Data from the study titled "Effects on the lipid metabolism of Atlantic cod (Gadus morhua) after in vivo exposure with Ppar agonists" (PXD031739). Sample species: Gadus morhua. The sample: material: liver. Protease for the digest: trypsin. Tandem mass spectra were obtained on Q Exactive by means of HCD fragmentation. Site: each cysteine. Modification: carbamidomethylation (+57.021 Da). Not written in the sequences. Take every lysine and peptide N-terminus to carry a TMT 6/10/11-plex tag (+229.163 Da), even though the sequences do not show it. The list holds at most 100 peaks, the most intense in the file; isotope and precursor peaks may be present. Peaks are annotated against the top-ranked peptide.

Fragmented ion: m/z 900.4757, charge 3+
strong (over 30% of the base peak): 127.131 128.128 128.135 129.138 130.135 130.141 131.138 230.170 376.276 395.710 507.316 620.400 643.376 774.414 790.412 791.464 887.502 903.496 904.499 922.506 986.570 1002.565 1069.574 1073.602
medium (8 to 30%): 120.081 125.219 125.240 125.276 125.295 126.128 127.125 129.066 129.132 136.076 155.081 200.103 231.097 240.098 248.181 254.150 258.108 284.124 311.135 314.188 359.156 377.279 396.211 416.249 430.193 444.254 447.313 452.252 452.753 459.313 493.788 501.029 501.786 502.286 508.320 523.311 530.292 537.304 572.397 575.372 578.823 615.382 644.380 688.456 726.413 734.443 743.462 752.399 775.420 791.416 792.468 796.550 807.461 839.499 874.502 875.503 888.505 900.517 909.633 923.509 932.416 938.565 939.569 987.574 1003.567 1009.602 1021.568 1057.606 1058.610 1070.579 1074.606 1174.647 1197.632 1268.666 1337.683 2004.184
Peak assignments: 376.28 y(1)+ +K, 507.32 y(2)+ +M, 620.40 y(3)+ +L, 734.44 y(4)+ +N, 791.46 y(5)+ +G, 922.51 y(6)+ +M, 1069.57 y(7)+ +F, 1197.63 y(8)+ +Q, 1268.67 y(9)+ +A, 416.25 b(1)+ +W, 530.29 b(2)+ +N, 643.38 b(3)+ +I, 790.41 b(4)+ +M[Oxidation], 903.50 b(5)+ +L, 1002.57 b(6)+ +V, 1073.60 b(7)+ +A, 1174.65 b(8)+ +T, 726.41 b(4)-CH4SO+, 839.50 b(5)-CH4SO+, 938.57 b(6)-CH4SO+, 1009.60 b(7)-CH4SO+, 615.38 a(3)+, 875.50 a(5)+, 200.10 QA internal, 231.10 TE internal, 240.10 EQ-H2O internal, 258.11 EQ internal, 359.16 TEQ internal, 430.19 ATEQ internal, 120.08 imm. F, 230.17 cleaved tag, 126.13 tag reporter, 127.13 tag reporter, 127.13 tag reporter, 128.13 tag reporter, 128.14 tag reporter, 129.13 tag reporter, 129.14 tag reporter, 130.14 tag reporter, 130.14 tag reporter, 131.14 tag reporter, 377.28 y(1)+ isotope, 508.32 y(2)+ isotope, 644.38 b(3)+ isotope, 791.42 b(4)+ isotope, 792.47 y(5)+ isotope, 904.50 b(5)+ isotope, 923.51 y(6)+ isotope, 939.57 b(6)-CH4SO+ isotope, 1003.57 b(6)+ isotope, 1070.58 y(7)+ isotope, 1074.61 b(7)+ isotope
ID: WNIM[Oxidation]LVATEQAQFMGNLMK
Certainty: 99%
Modifications: oxidation on M4
Chemical formula: C115[13C]8H197N27[15N]2O32S3
Calculated monoisotopic mass: 2698.4051 Da
Mass error: +0.1 ppm
Share of listed intensity explained: 66%
Cleavages seen: 17 of 18
Protein: Catechol-O-methyltransferase domain containing 1 (COMTD1, A0A8C4ZGN4)
Taxon: Gadus morhua
Neutral mass: 2698.405 Da